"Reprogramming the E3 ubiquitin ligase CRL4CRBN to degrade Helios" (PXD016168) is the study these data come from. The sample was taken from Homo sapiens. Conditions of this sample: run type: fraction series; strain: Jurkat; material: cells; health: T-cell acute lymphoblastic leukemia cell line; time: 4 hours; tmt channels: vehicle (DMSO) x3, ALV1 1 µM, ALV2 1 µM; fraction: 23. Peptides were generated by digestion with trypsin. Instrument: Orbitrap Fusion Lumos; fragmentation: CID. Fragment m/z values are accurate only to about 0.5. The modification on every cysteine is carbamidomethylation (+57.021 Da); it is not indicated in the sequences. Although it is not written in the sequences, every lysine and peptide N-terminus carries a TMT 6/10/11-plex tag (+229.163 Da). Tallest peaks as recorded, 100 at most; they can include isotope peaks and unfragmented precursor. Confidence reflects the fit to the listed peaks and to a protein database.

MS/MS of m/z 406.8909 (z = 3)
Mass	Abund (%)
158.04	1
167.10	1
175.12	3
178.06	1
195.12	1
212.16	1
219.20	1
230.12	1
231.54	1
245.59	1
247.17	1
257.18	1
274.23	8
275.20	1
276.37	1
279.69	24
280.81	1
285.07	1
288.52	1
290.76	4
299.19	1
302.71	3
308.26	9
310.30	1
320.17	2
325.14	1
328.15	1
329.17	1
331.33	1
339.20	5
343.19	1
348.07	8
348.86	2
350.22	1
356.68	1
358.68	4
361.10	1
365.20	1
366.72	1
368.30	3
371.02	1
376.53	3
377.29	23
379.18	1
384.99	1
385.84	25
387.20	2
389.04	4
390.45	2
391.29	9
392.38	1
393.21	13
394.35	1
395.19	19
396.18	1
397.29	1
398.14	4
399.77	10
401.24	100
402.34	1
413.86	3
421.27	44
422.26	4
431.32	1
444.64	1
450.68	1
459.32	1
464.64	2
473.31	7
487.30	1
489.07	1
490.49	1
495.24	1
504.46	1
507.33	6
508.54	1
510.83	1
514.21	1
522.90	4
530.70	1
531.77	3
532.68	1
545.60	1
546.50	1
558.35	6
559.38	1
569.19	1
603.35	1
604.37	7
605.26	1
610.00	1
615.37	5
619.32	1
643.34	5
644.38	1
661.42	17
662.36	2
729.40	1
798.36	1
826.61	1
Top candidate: YPNGHFVR
Confidence in the match: near certain
Modified residues: only the fixed ones
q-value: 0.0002
Measured neutral mass: 1217.651 Da
Explained peaks: 401.24 precursor-H2O^3+ | 421.27 y3 | 279.69 y4^2+ | 661.42 b4 | 393.21 b1 | 399.77 b5^2+ | 308.26 y5^2+ | 274.23 y2 | 604.37 b3 | 558.35 y4 | 615.37 y5 | 643.34 b4-H2O | 422.26 y3 isotope | 522.90 b7^2+ | 175.12 y1 | 413.86 y7^2+ | 662.36 b4 isotope | 394.35 b1 isotope | 559.38 y4 isotope | 605.26 b3 isotope | 644.38 b4-H2O isotope